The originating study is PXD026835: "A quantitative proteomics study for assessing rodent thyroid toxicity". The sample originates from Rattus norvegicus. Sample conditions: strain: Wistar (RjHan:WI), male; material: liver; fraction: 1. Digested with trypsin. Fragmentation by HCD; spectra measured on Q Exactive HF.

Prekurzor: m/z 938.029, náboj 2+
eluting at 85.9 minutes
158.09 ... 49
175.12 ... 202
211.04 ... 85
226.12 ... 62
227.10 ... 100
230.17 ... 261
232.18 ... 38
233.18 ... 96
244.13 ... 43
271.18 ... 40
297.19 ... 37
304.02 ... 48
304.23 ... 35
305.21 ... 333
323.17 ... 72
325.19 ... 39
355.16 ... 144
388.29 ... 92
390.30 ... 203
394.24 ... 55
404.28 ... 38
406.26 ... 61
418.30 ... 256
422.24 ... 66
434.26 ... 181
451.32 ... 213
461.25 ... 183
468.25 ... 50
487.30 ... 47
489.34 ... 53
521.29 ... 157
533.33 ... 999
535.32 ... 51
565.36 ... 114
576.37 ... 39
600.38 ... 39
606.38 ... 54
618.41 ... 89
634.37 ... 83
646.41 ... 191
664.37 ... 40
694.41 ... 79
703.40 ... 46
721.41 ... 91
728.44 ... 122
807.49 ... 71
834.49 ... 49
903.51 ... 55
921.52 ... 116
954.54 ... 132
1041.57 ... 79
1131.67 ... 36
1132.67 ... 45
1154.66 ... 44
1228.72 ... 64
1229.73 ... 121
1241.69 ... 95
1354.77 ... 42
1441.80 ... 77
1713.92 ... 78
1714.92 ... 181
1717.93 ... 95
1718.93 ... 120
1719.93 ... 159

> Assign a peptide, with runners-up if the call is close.
- [+304.2071]-ESISLSPEQLAQLR, 0.99

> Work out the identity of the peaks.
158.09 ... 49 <y1-NH3>
175.12 ... 202 <y1>
211.04 ... 85 <?>
226.12 ... 62 <?>
227.10 ... 100 <?>
230.17 ... 261 <?>
232.18 ... 38 <?>
233.18 ... 96 <?>
244.13 ... 43 <?>
271.18 ... 40 <y2-NH3>
297.19 ... 37 <?>
304.02 ... 48 <?>
304.23 ... 35 <?>
305.21 ... 333 <cleaved tag>
323.17 ... 72 <?>
325.19 ... 39 <?>
355.16 ... 144 <int. PEQ>
388.29 ... 92 <?>
390.30 ... 203 <?>
394.24 ... 55 <?>
404.28 ... 38 <?>
406.26 ... 61 <a1>
418.30 ... 256 <?>
422.24 ... 66 <?>
434.26 ... 181 <b1>
451.32 ... 213 <?>
461.25 ... 183 <?>
468.25 ... 50 <int. PEQL>
487.30 ... 47 <y4>
489.34 ... 53 <?>
521.29 ... 157 <b2>
533.33 ... 999 <?>
535.32 ... 51 <?>
565.36 ... 114 <?>
576.37 ... 39 <?>
600.38 ... 39 <y5>
606.38 ... 54 <a3>
618.41 ... 89 <?>
634.37 ... 83 <b3>
646.41 ... 191 <?>
664.37 ... 40 <?>
694.41 ... 79 <?>
703.40 ... 46 <b4-H2O>
721.41 ... 91 <b4>
728.44 ... 122 <y6>
807.49 ... 71 <?>
834.49 ... 49 <b5>
903.51 ... 55 <b6-H2O>
921.52 ... 116 <b6>
954.54 ... 132 <y8>
1041.57 ... 79 <y9>
1131.67 ... 36 <?>
1132.67 ... 45 <?>
1154.66 ... 44 <y10>
1228.72 ... 64 <?>
1229.73 ... 121 <?>
1241.69 ... 95 <y11>
1354.77 ... 42 <y12>
1441.80 ... 77 <y13>
1713.92 ... 78 <?>
1714.92 ... 181 <?>
1717.93 ... 95 <?>
1718.93 ... 120 <?>
1719.93 ... 159 <?>
Apparently also in the isolation window: [+304.2071]-IDIPPGAVLENK[+304.2071], 2+, precursor 937.57. Ions: y1 451.32, b2 533.33, y2 565.36, b3 646.41, y3 694.41, y4 807.49, y8 1131.67, y9 1228.72